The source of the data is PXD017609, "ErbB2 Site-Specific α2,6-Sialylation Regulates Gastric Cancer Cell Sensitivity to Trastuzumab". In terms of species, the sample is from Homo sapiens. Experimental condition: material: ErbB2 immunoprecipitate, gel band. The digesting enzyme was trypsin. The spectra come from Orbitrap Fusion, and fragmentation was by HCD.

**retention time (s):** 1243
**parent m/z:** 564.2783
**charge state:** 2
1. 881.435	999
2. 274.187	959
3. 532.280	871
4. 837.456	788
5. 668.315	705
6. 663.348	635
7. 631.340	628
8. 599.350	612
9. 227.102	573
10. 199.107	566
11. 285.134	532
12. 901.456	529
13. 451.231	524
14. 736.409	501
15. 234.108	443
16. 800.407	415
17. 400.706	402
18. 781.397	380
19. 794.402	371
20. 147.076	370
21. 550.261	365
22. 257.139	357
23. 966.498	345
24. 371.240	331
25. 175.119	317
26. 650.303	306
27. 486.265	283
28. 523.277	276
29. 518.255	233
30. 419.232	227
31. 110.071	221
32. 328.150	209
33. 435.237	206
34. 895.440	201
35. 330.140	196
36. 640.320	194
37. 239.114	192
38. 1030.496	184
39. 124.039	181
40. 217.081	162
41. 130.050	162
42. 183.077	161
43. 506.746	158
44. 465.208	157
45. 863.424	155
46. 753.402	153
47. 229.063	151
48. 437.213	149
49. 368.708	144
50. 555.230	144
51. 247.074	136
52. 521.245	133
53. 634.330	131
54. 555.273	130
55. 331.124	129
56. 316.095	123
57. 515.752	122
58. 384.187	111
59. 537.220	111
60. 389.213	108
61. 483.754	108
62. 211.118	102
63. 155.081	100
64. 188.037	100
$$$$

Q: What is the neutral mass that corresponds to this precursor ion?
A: First m/z − 1.00728, then × 2: 1126.542 Da.

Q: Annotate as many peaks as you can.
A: parent-CH4SO 2+ at 532.280, y7-CH4SO at 837.456, y5 at 663.348, y5-CH4SO at 599.350, b2 at 227.102, a2 at 199.107, y7 at 901.456, y7 2+ at 451.231, y6-CH4SO at 736.409, y6 at 800.407, y6 2+ at 400.706, y4 at 550.261, y8-CH4SO at 966.498, y3-CH4SO at 371.240, y1 at 175.119, y4-CH4SO at 486.265, y7-CH4SO 2+ at 419.232, immonium H at 110.071, b3 at 328.150, y3 at 435.237, y8 at 1030.496, y8-H2O 2+ at 506.746, b4 at 465.208, a4 at 437.213, y6-CH4SO 2+ at 368.708, parent-H2O 2+ at 555.273, y8 2+ at 515.752, y8-CH4SO 2+ at 483.754

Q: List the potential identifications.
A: PETHLDM(+15.99)LR
Confidence in the match: 99%

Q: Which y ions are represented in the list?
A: y1, y3, y4, y5, y6, y7 and y8.